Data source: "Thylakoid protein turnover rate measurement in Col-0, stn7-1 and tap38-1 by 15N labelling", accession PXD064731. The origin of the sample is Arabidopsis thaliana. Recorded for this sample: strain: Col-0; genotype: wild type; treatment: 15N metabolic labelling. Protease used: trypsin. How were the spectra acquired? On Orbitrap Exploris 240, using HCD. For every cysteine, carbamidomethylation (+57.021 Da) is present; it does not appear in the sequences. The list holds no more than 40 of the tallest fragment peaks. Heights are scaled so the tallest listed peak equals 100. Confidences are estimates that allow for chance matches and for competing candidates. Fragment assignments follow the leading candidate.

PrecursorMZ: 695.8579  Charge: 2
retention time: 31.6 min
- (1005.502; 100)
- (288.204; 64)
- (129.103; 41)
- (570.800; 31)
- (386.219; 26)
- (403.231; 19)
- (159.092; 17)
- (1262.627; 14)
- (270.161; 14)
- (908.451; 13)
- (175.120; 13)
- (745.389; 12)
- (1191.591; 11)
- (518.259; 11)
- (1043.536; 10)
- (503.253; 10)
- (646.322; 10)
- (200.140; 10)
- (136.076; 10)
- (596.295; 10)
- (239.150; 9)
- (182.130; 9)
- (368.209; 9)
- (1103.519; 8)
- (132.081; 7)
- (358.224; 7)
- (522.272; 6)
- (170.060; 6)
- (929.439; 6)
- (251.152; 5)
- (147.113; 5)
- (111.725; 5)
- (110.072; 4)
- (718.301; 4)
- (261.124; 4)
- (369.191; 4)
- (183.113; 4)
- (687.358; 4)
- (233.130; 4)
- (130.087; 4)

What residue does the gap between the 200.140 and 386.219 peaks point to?
The separation is 186.079, consistent with tryptophan (W) at residue mass 186.079.

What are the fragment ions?
  175.120 y1 +R
  288.204 y2 +L
  403.231 y3 +D
  518.259 y4 +N(+0.98)
  646.322 y5 +Q
  908.451 y7 +YV
  1005.502 y8 +P
  503.253 y8^2
  1191.591 y9 +W
  596.295 y9^2
  1262.627 y10 +A
  200.140 b2 +KA
  386.219 b3 +W
  1103.519 b9
  182.130 b2-18
  183.113 b2-17
  368.209 b3-18
  369.191 b3-17
  358.224 a3
  233.130 internal PY-28
  261.124 internal PY
  718.301 internal PYVQN(+0.98)D
  136.076 imm Y
  159.092 imm W

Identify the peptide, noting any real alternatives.
KAWPYVQN(+0.98)DLR - near certain

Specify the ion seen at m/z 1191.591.
That's y9 at m/z 1191.591, in other words the last 9 residues (WPYVQNDLR), charge 1+.